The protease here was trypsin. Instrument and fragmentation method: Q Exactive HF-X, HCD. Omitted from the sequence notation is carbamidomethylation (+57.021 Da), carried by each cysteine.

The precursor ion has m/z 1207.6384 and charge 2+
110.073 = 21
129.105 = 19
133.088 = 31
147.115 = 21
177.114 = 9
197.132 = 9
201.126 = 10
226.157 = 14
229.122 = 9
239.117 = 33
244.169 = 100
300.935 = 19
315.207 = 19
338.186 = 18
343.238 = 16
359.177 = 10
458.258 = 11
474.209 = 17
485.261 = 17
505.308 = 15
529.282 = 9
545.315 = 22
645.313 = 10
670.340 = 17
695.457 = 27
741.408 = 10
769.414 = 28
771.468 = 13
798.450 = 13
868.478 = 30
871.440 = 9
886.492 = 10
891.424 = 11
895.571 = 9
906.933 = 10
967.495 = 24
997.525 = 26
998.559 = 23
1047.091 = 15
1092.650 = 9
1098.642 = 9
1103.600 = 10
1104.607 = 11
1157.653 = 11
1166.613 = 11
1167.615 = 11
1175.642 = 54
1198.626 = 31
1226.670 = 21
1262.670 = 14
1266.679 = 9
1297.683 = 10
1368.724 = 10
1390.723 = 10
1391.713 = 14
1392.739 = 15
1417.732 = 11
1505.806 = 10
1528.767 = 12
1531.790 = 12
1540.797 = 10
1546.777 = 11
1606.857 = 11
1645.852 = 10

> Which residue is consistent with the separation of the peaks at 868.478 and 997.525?
Gap of 129.047 observed, consistent with residue mass 129.043 for glutamate (E).

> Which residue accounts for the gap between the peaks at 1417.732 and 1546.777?
They sit 129.045 apart, and that matches glutamate (E) (residue mass 129.043).

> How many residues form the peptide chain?
22 amino acid residues.

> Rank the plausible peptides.
#1 HTVFGQVVEGM[+15.9949]DLVDLISDVPK - 0.99

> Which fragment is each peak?
y1 = 147.115, y2 = 244.169, y3 = 343.238, y4 = 458.258, y7 = 771.468, y8 = 886.492, y10 = 1098.642, y13 = 1417.732, y14 = 1546.777, y15 = 1645.852, b2 = 239.117, b3 = 338.186, b4 = 485.261, b6 = 670.340, b7 = 769.414, b8 = 868.478, b9 = 997.525, b14 = 1528.767, y1-H2O = 129.105, y2-H2O = 226.157, a7 = 741.408, precursor-H2O 2+ = 1198.626, imm H = 110.073

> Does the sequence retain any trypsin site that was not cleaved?
None were missed.

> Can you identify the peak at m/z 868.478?
The peak at m/z 868.478 is the ion b8, which here means the first 8 residues (HTVFGQVV), charge 1+.